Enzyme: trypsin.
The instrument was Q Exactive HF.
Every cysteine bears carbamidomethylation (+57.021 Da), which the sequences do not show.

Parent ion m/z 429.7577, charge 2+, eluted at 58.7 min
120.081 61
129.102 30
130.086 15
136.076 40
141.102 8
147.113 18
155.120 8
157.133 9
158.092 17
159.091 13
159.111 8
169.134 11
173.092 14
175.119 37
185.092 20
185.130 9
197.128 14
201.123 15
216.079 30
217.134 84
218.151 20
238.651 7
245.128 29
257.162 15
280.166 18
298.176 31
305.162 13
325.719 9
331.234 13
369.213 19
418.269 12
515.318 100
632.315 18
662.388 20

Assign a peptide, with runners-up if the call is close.
VPFPSLAK
Confidence: confident

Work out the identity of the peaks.
120.081 [F immonium] | 129.102 [y1-H2O] | 130.086 [y1-NH3] | 147.113 [y1] | 169.134 [a2] | 197.128 [b2] | 201.123 [y2-NH3] | 218.151 [y2] | 280.166 [int. PSL-H2O] | 298.176 [int. PSL] | 331.234 [y3] | 369.213 [int. PSLA] | 418.269 [y4] | 515.318 [y5] | 662.388 [y6]

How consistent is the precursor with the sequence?
Calculated m/z: 429.7578; error: -0.3 ppm.

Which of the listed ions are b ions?
b2.